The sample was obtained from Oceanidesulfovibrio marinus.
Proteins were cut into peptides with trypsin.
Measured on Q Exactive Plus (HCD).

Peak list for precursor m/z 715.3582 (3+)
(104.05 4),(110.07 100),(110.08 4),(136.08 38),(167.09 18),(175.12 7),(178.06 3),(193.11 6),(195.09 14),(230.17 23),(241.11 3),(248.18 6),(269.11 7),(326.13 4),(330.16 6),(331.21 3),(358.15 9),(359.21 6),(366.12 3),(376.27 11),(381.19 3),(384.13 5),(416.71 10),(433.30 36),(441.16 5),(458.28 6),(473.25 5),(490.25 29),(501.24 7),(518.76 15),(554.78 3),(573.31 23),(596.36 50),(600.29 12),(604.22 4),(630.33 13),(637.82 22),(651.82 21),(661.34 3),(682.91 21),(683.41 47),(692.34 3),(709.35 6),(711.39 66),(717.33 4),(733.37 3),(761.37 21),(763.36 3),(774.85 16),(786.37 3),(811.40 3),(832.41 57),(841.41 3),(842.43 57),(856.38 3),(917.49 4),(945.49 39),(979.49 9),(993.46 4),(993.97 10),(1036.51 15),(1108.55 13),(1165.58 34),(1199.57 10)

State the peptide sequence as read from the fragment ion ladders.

Converting the precursor at m/z 715.3582 (3+) to neutral mass gives 2143.053 Da.

y-ion ladder, read starting at the C-terminus, from H2O plus a proton (19.018):
y1 376.27: +357.25 = K(+229.16)
y2 433.30: +57.03 = G
y3 596.36: +163.06 = Y
y4 711.39: +115.03 = D
y5 842.43: +131.04 = M
y6 979.49: +137.06 = H
y7 1036.51: +57.02 = G
y8 1199.57: +163.06 = Y
Subtracting the last y ion from MH+: 944.49 = residues left unassigned

b ladder from the N-terminus, baseline proton = 1.007:
b1 359.21: +358.20 = E with the terminal +229.16
b2 458.28: +99.07 = V
b3 573.31: +115.03 = D
b4 630.33: +57.02 = G
b5 761.37: +131.04 = M
b6 832.41: +71.04 = A
b7 945.49: +113.08 = L/I
b8 1108.55: +163.06 = Y
b9 1165.58: +57.03 = G

The peptide in the match is [+229.1629]-EVDGMAIYGHMDYGK[+229.1629], at 2143.048 Da by calculation. The masses do not tell L from I, so that choice is not read from the ladders.

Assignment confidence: 0.99
Fragment ions:
y1: 376.27
y2: 433.30
y3: 596.36
y4: 711.39
y5: 842.43
y6: 979.49
y6²⁺: 490.25
y7: 1036.51
y7²⁺: 518.76
y8: 1199.57
y8²⁺: 600.29
y10²⁺: 692.34
b1: 359.21
b2: 458.28
b3: 573.31
b4: 630.33
b5: 761.37
b6: 832.41
b7: 945.49
b8: 1108.55
b9: 1165.58
b10²⁺: 651.82
b11²⁺: 717.33
b12²⁺: 774.85
b13²⁺: 856.38
a1: 331.21
a7: 917.49
prec-H2O³⁺: 709.35
int(GH-CO): 167.09
int(GH): 195.09
int(HM-CO): 241.11
int(HM): 269.11
int(GHM): 326.13
int(YGH): 358.15
int(HMD): 384.13
int(GHMD): 441.16
immonium M: 104.05
immonium H: 110.07
immonium Y: 136.08
cleaved tag: 230.17